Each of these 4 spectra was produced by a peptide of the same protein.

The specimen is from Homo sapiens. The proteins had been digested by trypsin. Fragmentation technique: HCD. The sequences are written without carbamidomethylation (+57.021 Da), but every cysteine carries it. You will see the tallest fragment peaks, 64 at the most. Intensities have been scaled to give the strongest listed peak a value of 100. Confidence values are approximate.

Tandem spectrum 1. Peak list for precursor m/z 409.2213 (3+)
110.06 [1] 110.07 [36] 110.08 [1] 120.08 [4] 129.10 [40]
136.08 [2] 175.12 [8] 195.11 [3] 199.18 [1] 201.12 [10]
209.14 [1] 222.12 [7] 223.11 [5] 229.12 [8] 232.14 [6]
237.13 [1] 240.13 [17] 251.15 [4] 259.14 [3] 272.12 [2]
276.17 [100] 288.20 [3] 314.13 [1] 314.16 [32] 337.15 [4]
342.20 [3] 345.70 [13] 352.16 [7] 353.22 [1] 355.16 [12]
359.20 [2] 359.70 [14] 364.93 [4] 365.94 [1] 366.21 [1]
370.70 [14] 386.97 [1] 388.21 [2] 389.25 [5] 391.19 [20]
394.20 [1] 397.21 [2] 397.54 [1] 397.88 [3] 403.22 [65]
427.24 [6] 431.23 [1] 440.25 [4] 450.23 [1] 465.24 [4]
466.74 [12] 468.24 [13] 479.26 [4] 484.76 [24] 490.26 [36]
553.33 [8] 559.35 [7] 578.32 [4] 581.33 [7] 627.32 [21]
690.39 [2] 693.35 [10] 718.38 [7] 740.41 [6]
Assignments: y1 (175.12) | y2 (276.17) | y3 (391.19) | y4 (490.26) | y5 (627.32) | y5^2 (314.16) | y6 (740.41) | y6^2 (370.70) | y7^2 (427.24) | y8^2 (484.76) | y9^3 (366.21) | y2-NH3 (259.14) | b2-H2O (240.13) | b3-H2O (355.16) | b4-H2O (468.24) | b5-H2O (581.33) | b6-H2O (718.38) | b6-H2O^2 (359.70) | b8-H2O^2 (466.74) | precursor-H2O^3 (403.22) | internal-DL-CO (201.12) | internal-HV-CO (209.14) | internal-DL (229.12) | internal-HV (237.13) | internal-LH (251.15) | internal-DLL (342.20) | internal-HVD (352.16) | internal-LHVD (465.24) | internal-DLLH (479.26) | Imm-H (110.07)
Match: EKDLLHVDTR [0.99]

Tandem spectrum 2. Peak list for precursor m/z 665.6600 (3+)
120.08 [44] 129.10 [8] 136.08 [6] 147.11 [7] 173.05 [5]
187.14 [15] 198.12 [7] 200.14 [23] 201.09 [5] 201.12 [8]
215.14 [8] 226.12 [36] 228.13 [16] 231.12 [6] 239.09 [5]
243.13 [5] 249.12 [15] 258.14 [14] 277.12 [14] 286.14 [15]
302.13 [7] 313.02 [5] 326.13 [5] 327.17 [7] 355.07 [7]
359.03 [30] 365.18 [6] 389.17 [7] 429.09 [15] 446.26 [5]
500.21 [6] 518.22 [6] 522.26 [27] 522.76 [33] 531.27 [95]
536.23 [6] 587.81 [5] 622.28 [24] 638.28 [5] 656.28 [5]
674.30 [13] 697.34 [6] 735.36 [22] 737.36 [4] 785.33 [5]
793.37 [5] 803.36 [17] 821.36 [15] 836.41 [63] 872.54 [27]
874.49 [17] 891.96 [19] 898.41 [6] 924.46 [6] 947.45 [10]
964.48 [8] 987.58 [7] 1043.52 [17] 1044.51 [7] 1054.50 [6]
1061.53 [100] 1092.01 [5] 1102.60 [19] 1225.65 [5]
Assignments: y1 (147.11) | y3 (365.18) | y5 (622.28) | y6 (735.36) | y7 (836.41) | y8 (964.48) | y9 (1061.53) | y9^2 (531.27) | y10^2 (587.81) | b2 (173.05) | b3 (286.14) | b7 (674.30) | b8 (821.36) | y1-H2O (129.10) | y8-NH3 (947.45) | y9-H2O (1043.52) | y9-NH3 (1044.51) | y9-H2O^2 (522.26) | y9-NH3^2 (522.76) | b7-H2O (656.28) | b8-H2O (803.36) | a3 (258.14) | a8 (793.37) | internal-TI-CO (187.14) | internal-PQ-CO (198.12) | internal-EA (201.09) | internal-LS (201.12) | internal-TI (215.14) | internal-PQ (226.12) | internal-IE (243.13) | internal-TEA (302.13) | internal-PQT (327.17) | internal-STEA (389.17) | Imm-F (120.08)
Match: DGLSTEAFIPQTIEQMSK [0.99]

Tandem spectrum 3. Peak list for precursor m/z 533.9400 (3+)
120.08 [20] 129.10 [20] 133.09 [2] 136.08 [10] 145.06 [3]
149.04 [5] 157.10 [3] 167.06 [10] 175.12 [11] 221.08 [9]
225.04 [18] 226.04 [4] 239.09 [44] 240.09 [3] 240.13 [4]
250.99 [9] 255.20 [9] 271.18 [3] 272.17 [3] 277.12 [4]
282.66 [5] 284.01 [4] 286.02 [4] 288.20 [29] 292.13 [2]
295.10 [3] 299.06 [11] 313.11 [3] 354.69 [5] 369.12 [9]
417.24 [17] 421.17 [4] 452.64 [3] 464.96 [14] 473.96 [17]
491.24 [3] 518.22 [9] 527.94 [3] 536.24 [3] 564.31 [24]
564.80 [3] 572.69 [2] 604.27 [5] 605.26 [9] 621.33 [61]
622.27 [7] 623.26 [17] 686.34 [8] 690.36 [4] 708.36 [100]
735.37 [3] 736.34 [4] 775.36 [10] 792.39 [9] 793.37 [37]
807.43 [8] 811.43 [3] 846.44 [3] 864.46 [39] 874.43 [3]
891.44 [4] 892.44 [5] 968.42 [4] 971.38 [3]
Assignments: y1 (175.12) | y2 (288.20) | y3 (417.24) | y4 (564.31) | y4^2 (282.66) | y5 (621.33) | y6 (708.36) | y6^2 (354.69) | y7 (807.43) | y8 (864.46) | b4 (536.24) | b5 (623.26) | b6 (736.34) | b7 (793.37) | b8 (892.44) | y2-NH3 (271.18) | y6-H2O (690.36) | y8-H2O (846.44) | b2-H2O (240.13) | b4-H2O (518.22) | b5-H2O (605.26) | b7-H2O (775.36) | b8-H2O (874.43) | internal-GV-CO (129.10) | internal-SG (145.06) | internal-GV (157.10) | internal-FE (277.12) | internal-SGF (292.13) | internal-SGFE (421.17) | Imm-F (120.08) | Imm-Y (136.08)
Match: KEYN(+0.98)SIGVSGFEIR [0.90]

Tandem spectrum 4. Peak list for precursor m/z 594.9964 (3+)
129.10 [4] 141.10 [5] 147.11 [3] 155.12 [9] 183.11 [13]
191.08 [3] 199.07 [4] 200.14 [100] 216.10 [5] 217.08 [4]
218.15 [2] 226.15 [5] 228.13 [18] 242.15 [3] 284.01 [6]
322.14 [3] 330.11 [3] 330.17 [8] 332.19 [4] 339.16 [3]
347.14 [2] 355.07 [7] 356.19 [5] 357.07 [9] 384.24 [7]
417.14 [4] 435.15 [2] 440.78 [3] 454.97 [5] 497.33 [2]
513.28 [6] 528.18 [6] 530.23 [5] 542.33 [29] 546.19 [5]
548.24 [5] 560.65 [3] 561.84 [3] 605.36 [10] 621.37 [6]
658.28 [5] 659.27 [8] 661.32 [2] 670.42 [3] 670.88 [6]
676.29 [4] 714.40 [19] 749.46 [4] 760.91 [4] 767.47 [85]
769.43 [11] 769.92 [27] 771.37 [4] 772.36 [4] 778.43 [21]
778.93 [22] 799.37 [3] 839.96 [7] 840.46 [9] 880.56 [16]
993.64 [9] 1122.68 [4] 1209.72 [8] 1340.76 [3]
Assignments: y1 (147.11) | y2 (218.15) | y3 (332.19) | y5 (542.33) | y6 (670.42) | y7 (767.47) | y7^2 (384.24) | y8 (880.56) | y8^2 (440.78) | y9 (993.64) | y9^2 (497.33) | y10 (1122.68) | y10^2 (561.84) | y11 (1209.72) | y11^2 (605.36) | y12 (1340.76) | y12^2 (670.88) | y13^2 (714.40) | y14^2 (778.43) | b2 (228.13) | b3 (356.19) | y1-H2O (129.10) | y14-NH3^2 (769.92) | b3-NH3 (339.16) | a2 (200.14) | internal-SE-H2O (199.07) | internal-QS (216.10) | internal-SE (217.08) | internal-PK (226.15) | internal-IQ (242.15) | internal-SEL (330.17) | internal-QSM (347.14) | internal-SMSE (435.15) | internal-PKPLNA (621.37) | y14^2 M+1 (778.93)
Match: NIQSMSELIPKPLNAK [0.99]

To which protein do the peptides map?
SLIT and NTRK-like protein 4 (SLITRK4, Q8IW52).

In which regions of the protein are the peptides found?
NIQSMSELIPKPLNAK (365-380), DGLSTEAFIPQTIEQMSK (679-696), EKDLLHVDTR (728-737), KEYNSIGVSGFEIR (767-780).

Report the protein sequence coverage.
They cover 7% of the protein, 58 of its 837 residues.